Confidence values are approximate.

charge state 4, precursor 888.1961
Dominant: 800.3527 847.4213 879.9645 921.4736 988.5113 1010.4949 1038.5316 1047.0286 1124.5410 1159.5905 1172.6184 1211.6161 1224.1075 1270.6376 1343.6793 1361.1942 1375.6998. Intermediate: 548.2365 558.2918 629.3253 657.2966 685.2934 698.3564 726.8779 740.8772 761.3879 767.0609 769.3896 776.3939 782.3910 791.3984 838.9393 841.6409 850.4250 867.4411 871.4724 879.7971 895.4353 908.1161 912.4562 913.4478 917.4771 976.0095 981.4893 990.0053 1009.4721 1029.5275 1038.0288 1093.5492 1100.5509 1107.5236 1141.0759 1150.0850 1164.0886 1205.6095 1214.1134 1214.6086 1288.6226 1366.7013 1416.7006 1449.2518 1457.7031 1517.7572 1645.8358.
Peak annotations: int. PTGYE 548.2365, int. PLPTGY 629.3253, y6-18 685.2934, b18^3 698.3564, b13^2 740.8772, b20^3 776.3939, b14-18^2 782.3910, b14^2 791.3984, y7 800.3527, b15-18^2 838.9393, b22^3 847.4213, y8-18 895.4353, b16-18^2 912.4562, y8 913.4478, b24^3 917.4771, b16^2 921.4736, b17-17^2 981.4893, b17^2 990.0053, y9 1010.4949, b18-18^2 1038.0288, b18-17^2 1038.5316, b18^2 1047.0286, y10-17 1107.5236, y10 1124.5410, b20^2 1164.0886, b10 1172.6184, y11-18 1205.6095, b11-18 1211.6161, b22^2 1270.6376, b12 1343.6793, b24-18^2 1366.7013, b24^2 1375.6998, y13 1457.7031
Top hit: IRTKPFAWGDGNHTLFHNPHVNPLPTGYEHP
Chance of being right: 0.90
Alternative assignments: -
Formula: C164H233N47O43 | Error: +1.8 ppm | Share of listed intensity explained: 62% | Cleavages seen: 12 of 30 | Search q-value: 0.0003 | Protein: Cytochrome c oxidase subunit 6A2, mitochondrial (Cox6a2, P43023) | Taxon: Mus musculus | Residues whose order the peaks leave open: I1-D10, G11-N12, L15-F16, P19-H20, P25-P31

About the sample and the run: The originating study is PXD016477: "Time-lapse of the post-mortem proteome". The biological material was derived from Mus musculus. The sample: strain: CBB6F1; material: mandible (dentary); genotype: wild type; treatment: post-mortem at 21 °C; time: 24 h post-mortem. Peptides were generated by digestion with trypsin. The mass spectrometer used for acquisition was Q Exactive.